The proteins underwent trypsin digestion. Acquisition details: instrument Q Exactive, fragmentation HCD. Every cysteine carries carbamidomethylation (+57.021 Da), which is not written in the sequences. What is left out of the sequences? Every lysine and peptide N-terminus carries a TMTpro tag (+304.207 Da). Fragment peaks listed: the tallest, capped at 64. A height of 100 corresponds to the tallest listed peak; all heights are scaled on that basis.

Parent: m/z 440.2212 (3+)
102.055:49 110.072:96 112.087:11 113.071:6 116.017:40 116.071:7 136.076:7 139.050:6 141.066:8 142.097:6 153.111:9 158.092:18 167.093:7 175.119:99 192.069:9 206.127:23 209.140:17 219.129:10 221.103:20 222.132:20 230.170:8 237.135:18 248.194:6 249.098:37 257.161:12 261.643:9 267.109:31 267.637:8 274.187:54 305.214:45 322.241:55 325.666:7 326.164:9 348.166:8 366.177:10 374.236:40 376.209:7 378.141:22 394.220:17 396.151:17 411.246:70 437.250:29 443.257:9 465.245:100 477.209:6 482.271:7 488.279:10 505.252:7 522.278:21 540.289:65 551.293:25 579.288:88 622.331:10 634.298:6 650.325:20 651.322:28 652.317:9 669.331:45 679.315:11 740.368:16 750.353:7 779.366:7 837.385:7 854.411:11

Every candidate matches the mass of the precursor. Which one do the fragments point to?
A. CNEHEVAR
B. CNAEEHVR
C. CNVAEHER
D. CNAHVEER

Candidate B. Totals of matched b and y ions: 5 for A, 12 for B, 5 for C and 7 for D.

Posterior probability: 0.99
Annotated peaks: {"102.055": "E immonium", "110.072": "H immonium", "112.087": "R-NH3 immonium", "158.092": "y1-NH3", "175.119": "y1", "206.127": "y3²⁺", "209.140": "internal HV-CO", "237.135": "internal HV", "249.098": "internal EH-H2O", "257.161": "y2-NH3", "261.643": "y4-H2O²⁺", "267.109": "internal EH", "274.187": "y2", "305.214": "intact tag", "326.164": "y5-H2O²⁺", "348.166": "internal EHV-H2O", "366.177": "internal EHV", "378.141": "internal EEH-H2O", "394.220": "y3-NH3", "396.151": "internal EEH", "411.246": "y3", "437.250": "a1", "465.245": "b1", "522.278": "y4-H2O", "540.289": "y4", "551.293": "a2", "579.288": "b2", "622.331": "a3", "650.325": "b3", "651.322": "y5-H2O", "669.331": "y5", "740.368": "y6", "779.366": "b4", "837.385": "y7-NH3", "854.411": "y7"}